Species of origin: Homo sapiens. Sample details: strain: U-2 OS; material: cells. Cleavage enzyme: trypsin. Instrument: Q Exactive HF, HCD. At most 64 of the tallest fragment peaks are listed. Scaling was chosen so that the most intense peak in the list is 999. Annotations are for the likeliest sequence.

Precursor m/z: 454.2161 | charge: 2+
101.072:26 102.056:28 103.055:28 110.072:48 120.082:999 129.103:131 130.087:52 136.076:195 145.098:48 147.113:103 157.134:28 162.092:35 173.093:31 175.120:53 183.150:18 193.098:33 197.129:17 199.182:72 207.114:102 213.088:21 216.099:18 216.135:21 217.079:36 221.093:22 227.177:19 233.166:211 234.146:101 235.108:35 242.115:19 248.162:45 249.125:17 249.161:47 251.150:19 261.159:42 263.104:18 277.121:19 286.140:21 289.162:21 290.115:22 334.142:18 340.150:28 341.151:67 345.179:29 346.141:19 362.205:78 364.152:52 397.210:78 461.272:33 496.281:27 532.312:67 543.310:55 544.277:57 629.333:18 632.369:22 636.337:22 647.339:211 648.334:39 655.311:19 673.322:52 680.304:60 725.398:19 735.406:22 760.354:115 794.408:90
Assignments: 147.113 y(1) +K, 234.146 y(2) +S, 397.210 y(3) +Y, 544.277 y(4) +F, 673.322 y(5) +E, 760.354 y(6) +S, 235.108 b(2) +FS, 364.152 b(3) +E, 129.103 y(1)-H2O, 130.087 y(1)-NH3, 216.135 y(2)-H2O, 655.311 y(5)-H2O, 346.141 b(3)-H2O, 207.114 a(2), 249.125 int(EF-CO), 277.121 int(EF), 102.056 imm(E), 120.082 imm(F), 136.076 imm(Y)
Interpretation: FSEFYSK (very high, 99%)
Theoretical neutral mass: 906.4123 Da
Mass error: +5.8 ppm
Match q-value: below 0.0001
Protein match: Ubiquitin-like domain-containing CTD phosphatase 1 (UBLCP1, Q8WVY7)
Protein positions: 239-245
Neutral mass: 906.418 Da
Further peaks fit a co-eluting peptide: LFDAVNTK (2+), giving 248.162 y(2), 261.159 b(2), 362.205 y(3), 461.272 y(4), 532.312 y(5), 647.339 y(6), 794.408 y(7)